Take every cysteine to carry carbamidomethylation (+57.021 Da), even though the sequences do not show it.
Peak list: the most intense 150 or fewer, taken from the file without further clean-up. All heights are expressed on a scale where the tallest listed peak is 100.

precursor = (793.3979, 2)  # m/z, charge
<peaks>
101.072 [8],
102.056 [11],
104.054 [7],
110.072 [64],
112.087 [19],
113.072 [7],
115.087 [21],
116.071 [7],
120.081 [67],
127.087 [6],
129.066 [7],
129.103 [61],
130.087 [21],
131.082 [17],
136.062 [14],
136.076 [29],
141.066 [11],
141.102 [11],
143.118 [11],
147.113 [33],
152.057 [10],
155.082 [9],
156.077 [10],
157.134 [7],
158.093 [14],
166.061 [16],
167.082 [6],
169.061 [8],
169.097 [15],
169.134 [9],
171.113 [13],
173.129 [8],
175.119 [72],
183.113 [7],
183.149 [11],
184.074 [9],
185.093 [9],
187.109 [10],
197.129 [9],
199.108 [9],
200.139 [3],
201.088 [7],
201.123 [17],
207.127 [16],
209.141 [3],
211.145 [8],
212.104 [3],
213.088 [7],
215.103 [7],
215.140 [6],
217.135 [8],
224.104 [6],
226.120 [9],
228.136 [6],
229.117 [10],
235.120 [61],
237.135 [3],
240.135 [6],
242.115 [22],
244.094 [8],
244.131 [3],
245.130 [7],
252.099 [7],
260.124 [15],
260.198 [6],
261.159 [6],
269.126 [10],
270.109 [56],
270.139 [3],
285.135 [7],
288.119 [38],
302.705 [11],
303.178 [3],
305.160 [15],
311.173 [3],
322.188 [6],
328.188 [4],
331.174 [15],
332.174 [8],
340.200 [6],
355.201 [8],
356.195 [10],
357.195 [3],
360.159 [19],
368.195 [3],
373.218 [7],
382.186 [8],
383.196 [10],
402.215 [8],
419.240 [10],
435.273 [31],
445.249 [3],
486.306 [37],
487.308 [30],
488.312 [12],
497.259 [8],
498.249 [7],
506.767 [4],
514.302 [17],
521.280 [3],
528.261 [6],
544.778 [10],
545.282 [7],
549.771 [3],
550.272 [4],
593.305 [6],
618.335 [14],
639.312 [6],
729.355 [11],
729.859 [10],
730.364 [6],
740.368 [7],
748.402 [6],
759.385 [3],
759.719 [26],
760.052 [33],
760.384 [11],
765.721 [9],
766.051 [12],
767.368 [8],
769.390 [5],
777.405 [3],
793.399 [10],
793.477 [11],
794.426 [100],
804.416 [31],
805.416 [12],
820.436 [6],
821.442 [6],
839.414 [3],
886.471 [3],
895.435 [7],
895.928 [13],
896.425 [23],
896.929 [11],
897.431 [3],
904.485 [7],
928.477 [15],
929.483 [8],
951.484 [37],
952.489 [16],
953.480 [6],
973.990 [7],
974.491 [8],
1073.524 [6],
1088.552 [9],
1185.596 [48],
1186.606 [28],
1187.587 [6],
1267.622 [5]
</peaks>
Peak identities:
ion	m/z
Imm-Q	101.072
a1	102.056
Imm-H	110.072
Imm-R-NH3	112.087
Imm-F	120.081
y1-NH3	158.093
b2-H2O	169.061
y1	175.119
a3	260.124
b3-H2O	270.109
b3	288.119
y2-NH3	305.160
y2	322.188
int. PHF	382.186
b4-H2O	383.196
y3-NH3	402.215
y3	419.240
y8++	544.778
y8++ 13C	545.282
y9++	593.305
y5	618.335
int. PHFWAQ	767.368
parent++	793.399
y6	804.416
y6 13C	805.416
y7	951.484
y7 13C	952.489
y8	1088.552
y9	1185.596
y9 13C	1186.606
Proposed peptide: [Acetyl]-SGTIPHFWAQPFR
Assignment confidence: very strong
Mods: acetylation on the N-terminus
Share of listed intensity explained: 33%
Bond coverage: 9 of 12
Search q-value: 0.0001
Species: Neurospora crassa
Neutral mass: 1584.781 Da
Residues whose order the peaks leave open: S1-T3, A9-Q10

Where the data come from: The sample was prepared from Neurospora crassa. Enzymatic digestion was performed using trypsin. Recorded on Q Exactive.